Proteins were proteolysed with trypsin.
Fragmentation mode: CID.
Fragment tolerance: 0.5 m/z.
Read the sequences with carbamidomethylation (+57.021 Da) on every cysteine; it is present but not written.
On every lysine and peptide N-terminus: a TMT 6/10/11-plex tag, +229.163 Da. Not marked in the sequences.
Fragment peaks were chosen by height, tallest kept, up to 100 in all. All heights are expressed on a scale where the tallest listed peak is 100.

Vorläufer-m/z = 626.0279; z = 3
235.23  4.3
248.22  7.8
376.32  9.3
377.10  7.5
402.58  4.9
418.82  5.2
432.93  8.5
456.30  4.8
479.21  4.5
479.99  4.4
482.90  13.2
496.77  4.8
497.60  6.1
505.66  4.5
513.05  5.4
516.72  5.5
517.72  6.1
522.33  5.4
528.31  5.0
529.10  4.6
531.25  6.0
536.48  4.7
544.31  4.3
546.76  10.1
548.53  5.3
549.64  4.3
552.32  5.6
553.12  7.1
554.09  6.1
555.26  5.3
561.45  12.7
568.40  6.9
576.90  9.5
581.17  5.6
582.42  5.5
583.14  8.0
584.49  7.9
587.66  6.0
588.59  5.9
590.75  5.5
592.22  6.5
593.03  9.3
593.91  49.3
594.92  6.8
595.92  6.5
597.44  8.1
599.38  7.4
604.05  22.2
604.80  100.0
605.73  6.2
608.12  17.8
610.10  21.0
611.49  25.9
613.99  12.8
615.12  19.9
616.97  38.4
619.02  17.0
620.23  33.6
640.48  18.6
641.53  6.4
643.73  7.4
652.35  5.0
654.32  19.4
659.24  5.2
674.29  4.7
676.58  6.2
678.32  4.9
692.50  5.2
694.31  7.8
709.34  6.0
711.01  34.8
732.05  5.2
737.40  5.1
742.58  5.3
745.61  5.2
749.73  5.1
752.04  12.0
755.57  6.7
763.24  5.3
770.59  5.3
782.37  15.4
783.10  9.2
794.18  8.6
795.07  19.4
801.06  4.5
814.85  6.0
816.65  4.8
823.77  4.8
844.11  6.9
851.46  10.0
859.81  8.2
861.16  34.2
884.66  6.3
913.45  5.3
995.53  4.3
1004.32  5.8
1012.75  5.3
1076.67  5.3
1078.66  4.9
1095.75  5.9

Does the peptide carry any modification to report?
Negative.

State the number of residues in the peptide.
Residue count: 12.

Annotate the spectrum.
432.93: b3++; 456.30: y4+; 561.45: b5++; 610.10: b6-H2O++; 619.02: b6++; 620.23: precursor-H2O+++; 640.48: y6+; 641.53: y6+ isotope; 654.32: b7++; 711.01: b8++; 755.57: y7+; 795.07: b10++; 851.46: b11++

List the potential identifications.
1. KNYQEDAIPALR, 99%

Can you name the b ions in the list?
b3, b5, b6, b7, b8, b10 and b11.

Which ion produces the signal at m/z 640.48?
Assignment for m/z 640.48: y6+, i.e. the last 6 residues (AIPALR), charge 1+.

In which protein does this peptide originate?
Phosphatidylinositol N-acetylglucosaminyltransferase subunit P (Pigp, Q9JHG1), residues 101 to 112.